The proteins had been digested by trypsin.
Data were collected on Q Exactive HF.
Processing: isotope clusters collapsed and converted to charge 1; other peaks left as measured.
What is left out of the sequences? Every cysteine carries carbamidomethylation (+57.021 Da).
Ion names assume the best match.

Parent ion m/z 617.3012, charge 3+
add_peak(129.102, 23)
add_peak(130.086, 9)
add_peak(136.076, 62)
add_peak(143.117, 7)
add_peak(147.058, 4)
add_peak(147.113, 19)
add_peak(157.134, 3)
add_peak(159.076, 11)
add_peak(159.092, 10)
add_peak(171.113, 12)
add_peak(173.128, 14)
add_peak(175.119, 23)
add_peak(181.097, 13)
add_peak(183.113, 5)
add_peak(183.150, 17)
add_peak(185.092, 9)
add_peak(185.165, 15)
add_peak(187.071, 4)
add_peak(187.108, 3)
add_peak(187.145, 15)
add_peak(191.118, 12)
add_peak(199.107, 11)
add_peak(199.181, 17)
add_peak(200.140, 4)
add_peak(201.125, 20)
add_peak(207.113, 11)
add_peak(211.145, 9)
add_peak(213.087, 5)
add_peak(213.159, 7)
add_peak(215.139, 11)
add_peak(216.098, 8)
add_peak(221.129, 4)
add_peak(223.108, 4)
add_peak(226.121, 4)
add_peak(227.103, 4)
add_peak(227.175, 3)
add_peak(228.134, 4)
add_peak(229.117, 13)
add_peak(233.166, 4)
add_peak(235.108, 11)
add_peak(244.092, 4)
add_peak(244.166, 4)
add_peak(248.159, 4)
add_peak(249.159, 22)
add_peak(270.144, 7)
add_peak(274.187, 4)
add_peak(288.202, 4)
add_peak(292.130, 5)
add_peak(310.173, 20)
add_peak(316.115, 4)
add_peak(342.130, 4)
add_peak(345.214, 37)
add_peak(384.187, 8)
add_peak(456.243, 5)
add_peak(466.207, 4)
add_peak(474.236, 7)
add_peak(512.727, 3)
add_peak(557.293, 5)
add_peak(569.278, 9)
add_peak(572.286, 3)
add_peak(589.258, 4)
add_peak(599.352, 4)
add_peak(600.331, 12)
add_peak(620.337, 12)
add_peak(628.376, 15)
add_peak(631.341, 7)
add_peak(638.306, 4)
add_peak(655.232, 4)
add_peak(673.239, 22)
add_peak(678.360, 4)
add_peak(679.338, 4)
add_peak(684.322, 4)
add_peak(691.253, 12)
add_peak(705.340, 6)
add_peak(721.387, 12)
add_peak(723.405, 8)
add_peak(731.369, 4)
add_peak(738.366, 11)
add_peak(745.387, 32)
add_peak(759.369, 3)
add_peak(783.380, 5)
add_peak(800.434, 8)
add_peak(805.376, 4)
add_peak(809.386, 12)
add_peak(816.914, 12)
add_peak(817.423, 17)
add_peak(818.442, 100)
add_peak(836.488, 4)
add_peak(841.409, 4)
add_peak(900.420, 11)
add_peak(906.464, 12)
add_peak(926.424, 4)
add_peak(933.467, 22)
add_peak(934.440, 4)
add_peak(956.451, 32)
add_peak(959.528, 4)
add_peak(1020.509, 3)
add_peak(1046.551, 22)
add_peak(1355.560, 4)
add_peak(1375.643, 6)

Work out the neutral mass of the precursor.
First m/z − 1.00728, then × 3: 1848.882 Da.

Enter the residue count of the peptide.
Peptide length = 17 residues.

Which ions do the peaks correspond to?
- 129.102: y1-H2O
- 130.086: y1-NH3
- 147.113: y1
- 159.076: b2
- 228.134: y4-H2O²⁺
- 248.159: y2
- 345.214: y3
- 456.243: y4-NH3
- 474.236: internal-PTFQ
- 620.337: y5
- 673.239: b7-H2O
- 691.253: b7
- 721.387: y6
- 745.387: y13²⁺
- 800.434: y7-H2O
- 818.442: y7
- 933.467: y8
- 1046.551: y9

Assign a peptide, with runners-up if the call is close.
- ASSDDNTILDPTFQPTK | 99%

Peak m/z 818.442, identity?
The ion at m/z 818.442 is y7, corresponding to the last 7 residues (PTFQPTK), charge 1+.

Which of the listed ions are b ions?
b2 and b7.

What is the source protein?
26S proteasome regulatory subunit RPN2 (SMACR_08623, A0A8S8ZDR2), residues 163 to 179.

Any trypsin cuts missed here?
No missed cleavages.